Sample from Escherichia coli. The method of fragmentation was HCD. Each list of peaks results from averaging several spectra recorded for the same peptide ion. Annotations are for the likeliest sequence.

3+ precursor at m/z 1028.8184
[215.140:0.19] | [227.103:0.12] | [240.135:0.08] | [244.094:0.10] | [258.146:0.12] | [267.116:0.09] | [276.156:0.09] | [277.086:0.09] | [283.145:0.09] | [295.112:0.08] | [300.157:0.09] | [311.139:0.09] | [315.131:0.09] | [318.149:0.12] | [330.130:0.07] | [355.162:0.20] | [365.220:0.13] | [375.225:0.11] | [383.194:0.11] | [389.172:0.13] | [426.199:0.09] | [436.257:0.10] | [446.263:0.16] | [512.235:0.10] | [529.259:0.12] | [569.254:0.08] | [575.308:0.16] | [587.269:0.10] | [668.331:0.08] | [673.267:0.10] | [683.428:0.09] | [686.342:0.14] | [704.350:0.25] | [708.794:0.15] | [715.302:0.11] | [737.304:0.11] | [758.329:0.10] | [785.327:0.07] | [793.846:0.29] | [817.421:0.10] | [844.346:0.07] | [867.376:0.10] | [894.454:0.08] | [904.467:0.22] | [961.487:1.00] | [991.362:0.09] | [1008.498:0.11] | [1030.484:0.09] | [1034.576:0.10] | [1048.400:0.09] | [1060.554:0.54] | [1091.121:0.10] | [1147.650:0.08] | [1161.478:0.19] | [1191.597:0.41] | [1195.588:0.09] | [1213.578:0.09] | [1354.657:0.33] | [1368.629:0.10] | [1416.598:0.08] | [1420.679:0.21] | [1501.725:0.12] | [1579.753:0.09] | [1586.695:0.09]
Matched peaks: 215.140 b2, 365.220 y3, 436.257 y4, 512.235 b5-NH3, 529.259 b5, 894.454 y8, 1008.498 y9, 1420.679 y12
Ranked matches: {"TLENAMYQALSHFGTPEWNSEELAFAK": "probable, 90%"}
PTMs: none
Monoisotopic mass: 3083.4335 Da
Bond coverage: 7 of 26
Source protein: p-aminobenzoyl-glutamate hydrolase subunit B (abgB, P76052)
Position in protein: 305-331
Species: Escherichia coli
Residues whose order the peaks leave open: T1-L2, E3-A5, M6-T15, P16-W18, S20-L23, F25-K27